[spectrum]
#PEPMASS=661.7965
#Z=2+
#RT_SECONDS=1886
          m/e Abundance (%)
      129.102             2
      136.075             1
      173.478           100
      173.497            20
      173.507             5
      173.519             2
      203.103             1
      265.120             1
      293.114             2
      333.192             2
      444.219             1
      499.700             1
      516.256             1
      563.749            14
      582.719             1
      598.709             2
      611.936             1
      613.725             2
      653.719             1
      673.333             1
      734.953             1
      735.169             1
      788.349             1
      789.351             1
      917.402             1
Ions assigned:
444.219 → y4
673.333 → y7 +GTA
788.349 → y8 +D
917.402 → y9 +E
293.114 → b2 +YE
265.120 → a2
136.075 → Y immonium
Suggested sequence: YEIEDGTAPDGR
Posterior probability: 90%
PTMs: none | Monoisotopic mass: 1321.5786 Da | Explained intensity: 5% | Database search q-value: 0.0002

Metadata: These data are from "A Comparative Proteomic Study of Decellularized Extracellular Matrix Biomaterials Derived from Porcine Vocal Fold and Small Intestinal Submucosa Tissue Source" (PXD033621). This one is from Sus scrofa. The sample: material: vocal fold; treatment: decellularized. enzyme=trypsin. Mass spectrometer: Orbitrap Fusion.